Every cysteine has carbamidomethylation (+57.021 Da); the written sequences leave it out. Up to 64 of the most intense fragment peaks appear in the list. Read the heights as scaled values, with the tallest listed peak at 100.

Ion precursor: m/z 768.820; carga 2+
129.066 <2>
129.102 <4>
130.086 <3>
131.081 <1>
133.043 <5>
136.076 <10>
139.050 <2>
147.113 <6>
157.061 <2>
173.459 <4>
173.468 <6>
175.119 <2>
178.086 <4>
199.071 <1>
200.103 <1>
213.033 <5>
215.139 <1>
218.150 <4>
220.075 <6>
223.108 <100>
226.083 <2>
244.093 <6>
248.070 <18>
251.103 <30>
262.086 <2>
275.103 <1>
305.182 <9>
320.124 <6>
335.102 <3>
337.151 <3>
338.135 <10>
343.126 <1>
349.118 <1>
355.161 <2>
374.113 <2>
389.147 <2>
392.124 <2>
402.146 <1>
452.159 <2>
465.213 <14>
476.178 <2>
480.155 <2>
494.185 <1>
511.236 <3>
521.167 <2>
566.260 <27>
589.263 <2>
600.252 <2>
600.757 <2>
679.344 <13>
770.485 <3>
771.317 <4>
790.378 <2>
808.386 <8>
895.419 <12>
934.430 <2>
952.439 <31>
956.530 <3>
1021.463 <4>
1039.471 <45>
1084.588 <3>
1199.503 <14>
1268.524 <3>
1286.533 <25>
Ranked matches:
* SYSCSGSEITCSAK [99%]
PTMs: only the fixed ones
Calculated monoisotopic mass: 1535.6232 Da
Share of listed intensity explained: 86%
Bond coverage: 12 of 13
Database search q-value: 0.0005
Measured neutral mass: 1535.625 Da
Labelled peaks:
129.066 <2> = ?
129.102 <4> = y1-H2O
130.086 <3> = y1-NH3
131.081 <1> = ?
133.043 <5> = imm C(cam)
136.076 <10> = imm Y
139.050 <2> = ?
147.113 <6> = y1
157.061 <2> = ?
173.459 <4> = ?
173.468 <6> = ?
175.119 <2> = ?
178.086 <4> = ?
199.071 <1> = ?
200.103 <1> = ?
213.033 <5> = ?
215.139 <1> = internal-IT
218.150 <4> = y2
220.075 <6> = internal-SC-CO
223.108 <100> = a2
226.083 <2> = ?
244.093 <6> = ?
248.070 <18> = internal-SC
251.103 <30> = b2
262.086 <2> = internal-TC
275.103 <1> = ?
305.182 <9> = y3
320.124 <6> = b3-H2O
335.102 <3> = internal-SCS
337.151 <3> = ?
338.135 <10> = b3
343.126 <1> = ?
349.118 <1> = internal-TCS
355.161 <2> = ?
374.113 <2> = ?
389.147 <2> = ?
392.124 <2> = internal-SCSG
402.146 <1> = ?
452.159 <2> = ?
465.213 <14> = y4
476.178 <2> = ?
480.155 <2> = b4-H2O
494.185 <1> = ?
511.236 <3> = y10-H2O 2+
521.167 <2> = ?
566.260 <27> = y5
589.263 <2> = ?
600.252 <2> = y11 2+
600.757 <2> = y11 2+ isotope
679.344 <13> = y6
770.485 <3> = ?
771.317 <4> = ?
790.378 <2> = y7-H2O
808.386 <8> = y7
895.419 <12> = y8
934.430 <2> = y9-H2O
952.439 <31> = y9
956.530 <3> = ?
1021.463 <4> = y10-H2O
1039.471 <45> = y10
1084.588 <3> = ?
1199.503 <14> = y11
1268.524 <3> = y12-H2O
1286.533 <25> = y12

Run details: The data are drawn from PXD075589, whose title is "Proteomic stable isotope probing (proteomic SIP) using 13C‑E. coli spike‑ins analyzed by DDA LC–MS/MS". Sample details: organism: mouse gut microbiome with Escherichia coli spike-in; material: feces peptides spiked with E. coli peptides; treatment: 13C-labeled E. coli peptide spike-in; dose: 2 atom% 13C. Peptides were generated by digestion with trypsin. Acquisition: HCD on Orbitrap Fusion.